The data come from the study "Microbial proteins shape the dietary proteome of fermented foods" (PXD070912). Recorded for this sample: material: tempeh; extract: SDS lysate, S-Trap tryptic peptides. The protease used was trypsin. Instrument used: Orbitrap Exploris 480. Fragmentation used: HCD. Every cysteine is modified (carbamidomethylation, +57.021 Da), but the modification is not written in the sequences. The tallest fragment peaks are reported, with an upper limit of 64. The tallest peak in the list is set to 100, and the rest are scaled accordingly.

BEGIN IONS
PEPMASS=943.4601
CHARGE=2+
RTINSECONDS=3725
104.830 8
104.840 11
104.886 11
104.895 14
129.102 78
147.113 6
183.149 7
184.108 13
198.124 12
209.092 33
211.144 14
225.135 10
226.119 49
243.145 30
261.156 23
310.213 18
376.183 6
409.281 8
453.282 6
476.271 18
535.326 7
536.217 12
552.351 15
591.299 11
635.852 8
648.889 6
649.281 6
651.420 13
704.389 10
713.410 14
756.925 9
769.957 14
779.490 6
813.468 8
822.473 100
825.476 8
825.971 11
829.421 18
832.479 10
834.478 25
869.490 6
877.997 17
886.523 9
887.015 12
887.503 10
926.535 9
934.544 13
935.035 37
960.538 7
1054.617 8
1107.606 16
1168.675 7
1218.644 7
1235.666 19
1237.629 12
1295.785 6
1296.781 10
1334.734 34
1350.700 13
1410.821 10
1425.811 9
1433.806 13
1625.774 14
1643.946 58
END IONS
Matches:
1. [Acetyl]-ADTGGGDAVRPVVICDNK, fairly high, 90%
Modifications: acetylation on the N-terminus; Formula: C77H128N24O29S; Calculated mass: 1884.9000 Da; Precursor error: +3.0 ppm; Bond coverage: 7 of 17; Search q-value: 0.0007; Neutral mass: 1884.906 Da; Order taken from the database: A1-D2, T3-D7, A8-V13
Labelled peaks: {"129.102": "y1-H2O", "147.113": "y1", "243.145": "y2-H2O", "261.156": "y2", "376.183": "y3", "536.217": "y4", "635.852": "y11(2+)", "829.421": "y16(2+)", "1237.629": "b13", "1350.700": "b14", "1625.774": "b16"}